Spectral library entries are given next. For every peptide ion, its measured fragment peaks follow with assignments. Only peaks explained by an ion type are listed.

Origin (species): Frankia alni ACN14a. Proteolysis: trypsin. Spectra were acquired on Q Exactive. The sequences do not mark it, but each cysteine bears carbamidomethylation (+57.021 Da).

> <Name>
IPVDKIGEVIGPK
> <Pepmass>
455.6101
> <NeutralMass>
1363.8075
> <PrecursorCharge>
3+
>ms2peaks
(1055.608 21) "y10"
(940.582 11) "y9"
(812.489 36) "y8"
(699.404 57) "y7"
(626.372 45) "y12 2+"
(577.843 24) "y11 2+"
(528.308 23) "y10 2+"
(470.794 13) "y9 2+"
(440.248 13) "int PVDK"
(417.915 100) "y12 3+"
(414.272 13) "y4"
(312.155 17) "int PVD"
(301.187 27) "y3"
(244.165 16) "y2"
(183.149 8) "a2"
(147.113 13) "y1"
(129.102 49) "y1-H2O"
Assignment confidence: 0.99